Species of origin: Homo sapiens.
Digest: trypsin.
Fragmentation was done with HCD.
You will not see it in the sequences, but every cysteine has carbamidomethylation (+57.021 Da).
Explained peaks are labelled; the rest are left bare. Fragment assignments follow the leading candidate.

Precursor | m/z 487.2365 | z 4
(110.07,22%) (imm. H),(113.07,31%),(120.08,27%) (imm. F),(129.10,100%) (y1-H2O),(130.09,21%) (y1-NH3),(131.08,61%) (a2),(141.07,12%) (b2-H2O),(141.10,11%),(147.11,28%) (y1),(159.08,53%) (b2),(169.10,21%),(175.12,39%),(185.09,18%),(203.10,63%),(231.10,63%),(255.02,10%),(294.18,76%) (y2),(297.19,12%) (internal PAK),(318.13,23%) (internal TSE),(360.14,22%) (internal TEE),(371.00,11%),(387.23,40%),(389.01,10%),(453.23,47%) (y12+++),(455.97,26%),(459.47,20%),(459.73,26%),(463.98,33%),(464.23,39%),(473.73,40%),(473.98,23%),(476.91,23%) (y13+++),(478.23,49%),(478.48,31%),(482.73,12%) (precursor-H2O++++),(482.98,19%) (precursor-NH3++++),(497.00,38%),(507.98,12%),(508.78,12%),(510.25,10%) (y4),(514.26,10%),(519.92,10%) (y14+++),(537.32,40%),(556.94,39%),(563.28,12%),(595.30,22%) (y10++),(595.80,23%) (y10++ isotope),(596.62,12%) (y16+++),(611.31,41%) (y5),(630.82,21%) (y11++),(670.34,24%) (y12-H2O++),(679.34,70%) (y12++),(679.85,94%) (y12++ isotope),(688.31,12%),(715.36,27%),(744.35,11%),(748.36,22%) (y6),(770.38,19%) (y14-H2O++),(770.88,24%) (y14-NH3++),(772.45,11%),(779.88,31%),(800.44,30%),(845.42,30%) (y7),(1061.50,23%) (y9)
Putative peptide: GTTEEAPAKESPHTSEFK
Certainty: firm
Theoretical neutral mass: 1944.9065 Da
Precursor error: +5.3 ppm
Matched intensity: 53%
Bond coverage: 13 of 17
From protein: Phosphatidylinositol 3,4,5-trisphosphate 3-phosphatase TPTE2 (TPTE2, Q6XPS3)
Residues: 12-29
Species: Homo sapiens
Observed mass: 1944.917 Da
Order not shown by the fragments: G1-T2, T3-E4, E10-S11, S15-E16